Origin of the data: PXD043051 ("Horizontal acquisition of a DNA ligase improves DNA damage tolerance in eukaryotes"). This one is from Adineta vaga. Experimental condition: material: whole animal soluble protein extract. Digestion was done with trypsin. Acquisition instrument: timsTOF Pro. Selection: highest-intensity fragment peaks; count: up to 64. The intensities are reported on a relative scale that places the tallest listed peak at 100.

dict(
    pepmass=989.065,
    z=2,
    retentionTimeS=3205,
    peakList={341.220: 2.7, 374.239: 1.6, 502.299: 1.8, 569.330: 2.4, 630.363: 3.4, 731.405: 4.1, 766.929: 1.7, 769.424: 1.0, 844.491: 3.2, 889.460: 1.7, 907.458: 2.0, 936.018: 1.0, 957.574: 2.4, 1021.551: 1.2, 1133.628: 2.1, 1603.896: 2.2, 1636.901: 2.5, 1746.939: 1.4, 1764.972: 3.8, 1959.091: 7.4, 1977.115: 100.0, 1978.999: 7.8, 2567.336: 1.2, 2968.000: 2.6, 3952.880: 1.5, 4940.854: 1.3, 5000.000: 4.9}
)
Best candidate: VIQVENSHIILTGAGALNK
Posterior probability: 0.99
Modifications: none | Backbone bonds with an ion: 12 of 18 | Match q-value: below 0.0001 | Observed mass: 1976.115 Da
Matched peaks: b3 = 341.220, y3 = 374.239, y5 = 502.299, b5 = 569.330, y7 = 630.363, y8 = 731.405, b15(2+) = 766.929, y15(2+) = 769.424, y9 = 844.491, b8-H2O = 889.460, b8 = 907.458, y10 = 957.574, b10 = 1133.628, b16 = 1603.896, y16 = 1636.901, y17-H2O = 1746.939, y17 = 1764.972, parent = 1977.115